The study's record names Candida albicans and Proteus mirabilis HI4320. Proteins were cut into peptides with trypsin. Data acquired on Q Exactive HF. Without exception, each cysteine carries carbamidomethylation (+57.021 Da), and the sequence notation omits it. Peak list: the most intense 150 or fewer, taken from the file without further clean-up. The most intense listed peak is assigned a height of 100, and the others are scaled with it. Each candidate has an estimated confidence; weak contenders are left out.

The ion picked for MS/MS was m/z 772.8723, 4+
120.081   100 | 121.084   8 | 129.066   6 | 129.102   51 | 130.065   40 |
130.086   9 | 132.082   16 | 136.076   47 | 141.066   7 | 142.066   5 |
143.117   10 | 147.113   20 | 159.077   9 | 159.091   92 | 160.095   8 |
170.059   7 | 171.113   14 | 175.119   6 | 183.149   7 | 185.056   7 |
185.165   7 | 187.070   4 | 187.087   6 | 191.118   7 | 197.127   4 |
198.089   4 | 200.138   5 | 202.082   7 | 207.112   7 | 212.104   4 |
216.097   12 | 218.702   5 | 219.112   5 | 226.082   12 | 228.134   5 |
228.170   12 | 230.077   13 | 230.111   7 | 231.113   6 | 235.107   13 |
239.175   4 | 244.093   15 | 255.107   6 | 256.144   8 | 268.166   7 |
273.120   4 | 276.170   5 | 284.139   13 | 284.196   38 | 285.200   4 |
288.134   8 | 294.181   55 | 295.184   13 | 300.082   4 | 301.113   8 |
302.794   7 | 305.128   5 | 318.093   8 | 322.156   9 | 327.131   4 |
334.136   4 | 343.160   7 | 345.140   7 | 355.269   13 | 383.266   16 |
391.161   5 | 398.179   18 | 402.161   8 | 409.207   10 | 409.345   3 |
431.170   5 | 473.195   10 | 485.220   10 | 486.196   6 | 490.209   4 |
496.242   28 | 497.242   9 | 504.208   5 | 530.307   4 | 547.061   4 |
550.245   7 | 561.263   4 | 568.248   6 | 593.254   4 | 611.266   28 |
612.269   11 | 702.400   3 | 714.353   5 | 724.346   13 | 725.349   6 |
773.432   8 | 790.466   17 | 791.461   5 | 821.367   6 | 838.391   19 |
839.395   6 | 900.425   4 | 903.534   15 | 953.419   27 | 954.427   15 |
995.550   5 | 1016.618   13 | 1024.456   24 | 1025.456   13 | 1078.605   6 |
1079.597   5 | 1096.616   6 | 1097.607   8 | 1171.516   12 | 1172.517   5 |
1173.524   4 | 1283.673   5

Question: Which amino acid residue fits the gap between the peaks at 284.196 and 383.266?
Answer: The spacing of 99.070 matches valine (V), whose residue mass is 99.068.

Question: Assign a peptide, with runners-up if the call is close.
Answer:
1. LGIVKPWNSTWYAGTNEFADNLDSDFK	firm, 99%

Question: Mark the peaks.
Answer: 147.113: y(1); 294.181: y(2); 409.207: y(3); 496.242: y(4); 611.266: y(5); 724.346: y(6); 838.391: y(7); 953.419: y(8); 1024.456: y(9); 1171.516: y(10); 171.113: b(2); 284.196: b(3); 383.266: b(4); 995.550: b(9); 1096.616: b(10); 129.102: y(1)-H2O; 130.086: y(1)-NH3; 276.170: y(2)-H2O; 593.254: y(5)-H2O; 821.367: y(7)-NH3; 1078.605: b(10)-H2O; 143.117: a(2); 355.269: a(4); 129.066: internal AG; 141.066: internal GT-H2O; 159.077: internal GT; 187.070: internal AD; 191.118: internal FA-CO; 198.089: internal TN-H2O; 200.138: internal NL-CO; 202.082: internal NS; 207.112: internal YA-CO; 212.104: internal AGT-H2O; 216.097: internal TN; 219.112: internal FA; 226.082: internal NE-H2O; 228.134: internal NL; 228.170: internal VK; 230.077: internal DN; 230.111: internal AGT; 235.107: internal YA; 244.093: internal NE; 255.107: internal GTN-H2O; 256.144: internal PW-CO; 273.120: internal GTN; 284.139: internal PW; 288.134: internal TW; 300.082: internal DSD-H2O; 301.113: internal ADN; 318.093: internal DSD; 327.131: internal TNE-H2O; 343.160: internal DNL; 345.140: internal TNE; 391.161: internal NEF; 398.179: internal PWN; 402.161: internal GTNE; 120.081: imm. F; 136.076: imm. Y; 159.091: imm. W; 121.084: imm. F 13C; 160.095: imm. W 13C; 285.200: b(3) 13C; 295.184: y(2) 13C; 497.242: y(4) 13C; 612.269: y(5) 13C; 725.349: y(6) 13C; 839.395: y(7) 13C; 954.427: y(8) 13C; 1025.456: y(9) 13C; 1172.517: y(10) 13C; 1173.524: y(10) 13C2

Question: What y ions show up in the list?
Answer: y1, y2, y3, y4, y5, y6, y7, y8, y9 and y10.

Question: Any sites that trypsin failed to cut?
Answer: No missed cleavages.